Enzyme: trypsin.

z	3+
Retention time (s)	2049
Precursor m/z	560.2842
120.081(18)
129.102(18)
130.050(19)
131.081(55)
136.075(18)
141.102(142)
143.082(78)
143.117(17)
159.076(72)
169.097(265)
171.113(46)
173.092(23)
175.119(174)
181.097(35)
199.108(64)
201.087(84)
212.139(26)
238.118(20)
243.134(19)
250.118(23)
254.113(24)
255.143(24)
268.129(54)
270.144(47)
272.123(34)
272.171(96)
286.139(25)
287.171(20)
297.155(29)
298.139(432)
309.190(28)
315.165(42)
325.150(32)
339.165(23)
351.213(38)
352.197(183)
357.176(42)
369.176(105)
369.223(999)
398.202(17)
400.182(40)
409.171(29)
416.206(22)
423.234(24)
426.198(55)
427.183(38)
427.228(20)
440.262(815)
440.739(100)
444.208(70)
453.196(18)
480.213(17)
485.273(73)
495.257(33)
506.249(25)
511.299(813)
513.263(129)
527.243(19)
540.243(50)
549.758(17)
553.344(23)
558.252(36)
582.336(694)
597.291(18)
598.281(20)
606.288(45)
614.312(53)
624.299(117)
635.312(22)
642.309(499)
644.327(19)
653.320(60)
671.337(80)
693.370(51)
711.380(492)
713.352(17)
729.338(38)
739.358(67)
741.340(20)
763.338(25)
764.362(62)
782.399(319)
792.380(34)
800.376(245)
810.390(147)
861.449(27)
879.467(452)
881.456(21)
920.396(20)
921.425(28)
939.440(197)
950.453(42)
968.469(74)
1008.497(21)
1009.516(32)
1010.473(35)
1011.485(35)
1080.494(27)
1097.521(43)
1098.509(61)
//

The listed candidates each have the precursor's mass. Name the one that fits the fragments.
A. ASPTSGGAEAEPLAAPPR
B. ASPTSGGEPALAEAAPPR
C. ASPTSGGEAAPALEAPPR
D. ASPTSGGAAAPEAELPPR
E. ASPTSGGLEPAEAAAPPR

Which one? E, ASPTSGGLEPAEAAAPPR. Tally of matched b and y ions: 9 for A, 11 for B, 8 for C, 7 for D and 16 for E.

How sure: near certain, 99%
Annotated peaks: a2 at 131.081, internal PA-CO at 141.102, internal AA at 143.082, internal GL-CO at 143.117, b2 at 159.076, internal PA at 169.097, internal GL at 171.113, internal AE-CO at 173.092, y1 at 175.119, internal PT-H2O at 181.097, internal PT at 199.108, internal AE at 201.087, b3-H2O at 238.118, internal LE at 243.134, internal AEA-H2O at 254.113, y2-NH3 at 255.143, internal SPT-H2O at 268.129, internal AEA at 272.123, y2 at 272.171, internal SPT at 286.139, internal EPA at 298.139, internal SGGL at 315.165, b4-H2O at 339.165, y3-H2O at 351.213, y3-NH3 at 352.197, b4 at 357.176, internal PAEA at 369.176, y3 at 369.223, internal PTSGG at 400.182, y4-NH3 at 423.234, b5-H2O at 426.198, internal EPAE at 427.183, y4 at 440.262, b5 at 444.208, y5 at 511.299, internal PTSGGL at 513.263, b7-H2O at 540.243, b7 at 558.252, y6 at 582.336, b8-H2O at 653.320, b8 at 671.337, y7-H2O at 693.370, y7 at 711.380, b9 at 800.376, y9-H2O at 861.449, y9 at 879.467, b11-H2O at 950.453, b11 at 968.469, b12 at 1097.521